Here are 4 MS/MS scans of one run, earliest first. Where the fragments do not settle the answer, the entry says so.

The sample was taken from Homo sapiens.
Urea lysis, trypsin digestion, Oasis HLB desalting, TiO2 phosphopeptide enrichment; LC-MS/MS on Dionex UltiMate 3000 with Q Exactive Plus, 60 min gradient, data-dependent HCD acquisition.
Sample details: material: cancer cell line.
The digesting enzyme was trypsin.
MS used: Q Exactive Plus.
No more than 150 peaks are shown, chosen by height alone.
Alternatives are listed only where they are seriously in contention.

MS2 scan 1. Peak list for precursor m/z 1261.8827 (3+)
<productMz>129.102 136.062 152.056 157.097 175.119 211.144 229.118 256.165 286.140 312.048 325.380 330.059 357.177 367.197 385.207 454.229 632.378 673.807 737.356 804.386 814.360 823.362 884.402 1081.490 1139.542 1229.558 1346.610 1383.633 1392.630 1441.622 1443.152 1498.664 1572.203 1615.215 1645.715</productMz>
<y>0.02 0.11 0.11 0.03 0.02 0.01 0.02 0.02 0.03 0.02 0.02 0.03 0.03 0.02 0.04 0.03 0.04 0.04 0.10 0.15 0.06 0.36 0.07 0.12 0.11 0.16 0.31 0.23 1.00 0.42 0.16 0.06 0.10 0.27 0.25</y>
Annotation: 129.102 = a(2) | 157.097 = b(2) | 175.119 = y(1) | 229.118 = int VE | 256.165 = b(3) | 286.140 = int GVE | 357.177 = int GVEA | 367.197 = b(4)-H2O | 385.207 = b(4) | 673.807 = y(11)(2+) | 737.356 = y(6) | 814.360 = y(14)-H2O(2+) | 823.362 = y(14)(2+) | 884.402 = b(9)-H2O | 1081.490 = y(9) | 1229.558 = y(23)-H3PO4(2+) | 1346.610 = y(11) | 1392.630 = y(26)-H3PO4(2+) | 1441.622 = y(26)(2+) | 1443.152 = y(27)-H3PO4(2+) | 1572.203 = y(29)-H3PO4(2+) | 1645.715 = y(14)
Peptide: VGVEASEETPQTSSSSARPGT[+79.9663]PSDHQSQEASQFER
Estimated probability: 0.45
Next best: VGVEASEETPQTSS[+79.9663]SSARPGTPSDHQSQEASQFER, probability 0.10; VGVEASEETPQTSSSS[+79.9663]ARPGTPSDHQSQEASQFER, probability 0.10; VGVEASEETPQTS[+79.9663]SSSARPGTPSDHQSQEASQFER, probability 0.10
Positional isomers that this scan does not fully resolve.

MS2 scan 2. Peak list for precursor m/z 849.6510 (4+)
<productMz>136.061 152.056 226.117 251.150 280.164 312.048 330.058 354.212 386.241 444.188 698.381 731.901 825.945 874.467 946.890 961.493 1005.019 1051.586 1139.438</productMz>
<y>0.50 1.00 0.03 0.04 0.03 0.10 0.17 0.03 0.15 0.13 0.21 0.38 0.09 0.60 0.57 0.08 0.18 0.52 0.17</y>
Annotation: 226.117 = int PQ | 354.212 = int PQK | 386.241 = y(4) | 698.381 = y(7) | 731.901 = y(14)(2+) | 825.945 = y(16)(2+) | 874.467 = y(17)(2+) | 961.493 = y(19)(2+) | 1005.019 = y(20)(2+) | 1051.586 = y(10) | 1139.438 = b(11)-H2O
Peptide: ATS[+79.9663]PLC[+57.0215]TSTASMVSSSPSTPSNIPQKPSQPAAK
Estimated probability: 0.50
Next best: ATSPLC[+57.0215]TS[+79.9663]TASMVSSSPSTPSNIPQKPSQPAAK, probability 0.10; ATSPLC[+57.0215]TST[+79.9663]ASMVSSSPSTPSNIPQKPSQPAAK, probability 0.05; ATSPLC[+57.0215]T[+79.9663]STASMVSSSPSTPSNIPQKPSQPAAK, probability 0.05
Positional isomers that this scan does not fully resolve.

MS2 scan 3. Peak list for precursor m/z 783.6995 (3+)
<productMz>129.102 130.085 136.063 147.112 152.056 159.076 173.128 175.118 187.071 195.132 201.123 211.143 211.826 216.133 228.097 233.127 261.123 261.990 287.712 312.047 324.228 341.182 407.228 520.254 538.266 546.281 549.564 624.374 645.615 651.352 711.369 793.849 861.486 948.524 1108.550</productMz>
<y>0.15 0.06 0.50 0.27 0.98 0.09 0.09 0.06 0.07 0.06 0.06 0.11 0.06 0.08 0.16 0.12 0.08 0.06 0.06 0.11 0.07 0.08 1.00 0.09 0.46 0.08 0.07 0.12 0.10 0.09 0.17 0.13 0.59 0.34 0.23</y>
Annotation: 129.102 = y(1)-H2O | 130.085 = y(1)-NH3 | 147.112 = y(1) | 159.076 = int AS | 187.071 = int GE | 211.143 = int PI | 216.133 = b(2) | 261.123 = y(4)-NH3(2+) | 324.228 = int PII | 407.228 = y(3) | 520.254 = y(4)-H2O | 538.266 = y(4) | 546.281 = b(6) | 651.352 = y(5) | 861.486 = y(7) | 948.524 = y(8) | 1108.550 = y(9)
Peptide: SKSTAALS[+79.9663]GEAASC[+57.0215]SPIIMPYK
Estimated probability: 0.45
Next best: SKSTAALSGEAAS[+79.9663]C[+57.0215]SPIIMPYK, probability 0.15; SKS[+79.9663]TAALSGEAASC[+57.0215]SPIIMPYK, probability 0.15; SKST[+79.9663]AALSGEAASC[+57.0215]SPIIMPYK, probability 0.05
Positional isomers that this scan does not fully resolve.

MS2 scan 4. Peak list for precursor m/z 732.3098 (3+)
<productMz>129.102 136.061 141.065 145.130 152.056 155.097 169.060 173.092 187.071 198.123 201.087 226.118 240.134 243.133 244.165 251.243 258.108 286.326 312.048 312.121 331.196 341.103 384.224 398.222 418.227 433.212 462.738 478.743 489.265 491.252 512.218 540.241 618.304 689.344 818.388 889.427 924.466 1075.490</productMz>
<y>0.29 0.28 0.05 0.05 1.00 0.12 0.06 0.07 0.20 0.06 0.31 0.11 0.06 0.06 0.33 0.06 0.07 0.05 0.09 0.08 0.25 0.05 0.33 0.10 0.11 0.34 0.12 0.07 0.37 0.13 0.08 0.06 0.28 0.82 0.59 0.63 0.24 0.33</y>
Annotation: 129.102 = y(1)-H2O | 169.060 = int EG-H2O | 173.092 = int EA-CO | 187.071 = int EG | 201.087 = int EA | 243.133 = int LE | 244.165 = y(2) | 258.108 = int GEA | 331.196 = y(3) | 418.227 = y(4) | 489.265 = y(5) | 540.241 = b(11)-H3PO4(2+) | 618.304 = y(6) | 689.344 = y(7) | 818.388 = y(8) | 889.427 = y(9) | 1075.490 = y(11)
Peptide: SSKAS[+79.9663]LGS[+79.9663]LEGEAEAEASSPK
Estimated probability: 0.25
Next best: SS[+79.9663]KASLGS[+79.9663]LEGEAEAEASSPK, probability 0.15; SS[+79.9663]KAS[+79.9663]LGSLEGEAEAEASSPK, probability 0.15; S[+79.9663]SKAS[+79.9663]LGSLEGEAEAEASSPK, probability 0.15
Positional isomers that this scan does not fully resolve.